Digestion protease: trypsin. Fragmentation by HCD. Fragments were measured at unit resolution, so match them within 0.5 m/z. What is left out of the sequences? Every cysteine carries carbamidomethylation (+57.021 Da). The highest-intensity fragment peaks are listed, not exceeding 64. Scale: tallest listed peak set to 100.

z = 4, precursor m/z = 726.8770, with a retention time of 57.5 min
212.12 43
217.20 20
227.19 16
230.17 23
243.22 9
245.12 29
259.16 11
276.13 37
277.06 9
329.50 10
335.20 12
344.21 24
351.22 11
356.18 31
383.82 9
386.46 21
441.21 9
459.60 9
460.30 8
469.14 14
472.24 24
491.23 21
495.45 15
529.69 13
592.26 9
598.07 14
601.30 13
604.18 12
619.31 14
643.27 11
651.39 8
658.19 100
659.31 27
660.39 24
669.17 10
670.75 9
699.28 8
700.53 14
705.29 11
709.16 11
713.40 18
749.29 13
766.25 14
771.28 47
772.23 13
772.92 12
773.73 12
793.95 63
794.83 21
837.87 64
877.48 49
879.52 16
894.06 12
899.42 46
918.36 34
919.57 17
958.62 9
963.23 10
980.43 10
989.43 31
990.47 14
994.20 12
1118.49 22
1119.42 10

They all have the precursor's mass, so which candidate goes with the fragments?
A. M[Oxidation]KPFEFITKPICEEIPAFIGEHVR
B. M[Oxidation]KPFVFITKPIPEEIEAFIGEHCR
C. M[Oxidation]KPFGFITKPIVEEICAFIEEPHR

Candidate B. Per candidate, the matched b and y ions number 7 for A, 31 for B and 12 for C.

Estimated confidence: very strong
Matched peaks: y2 at 335.20, y3 at 472.24, y5 at 658.19, y6 at 771.28, y7 at 918.36, y8 at 989.43, y8 2+ at 495.45, y9 at 1118.49, y13 2+ at 793.95, y15 2+ at 899.42, y16 2+ at 963.23, y22 3+ at 877.48, b2 at 276.13, b5 at 619.31, b6 2+ at 383.82, b7 at 879.52, b8 at 980.43, b13 2+ at 772.92, b14 2+ at 837.87, b15 2+ at 894.06, b16 2+ at 958.62, b17 2+ at 994.20, b3-NH3 at 356.18, y4 or b5-H2O at 601.30, y5 isotope at 659.31, y6 isotope at 772.23, y8 isotope at 990.47, y9 isotope at 1119.42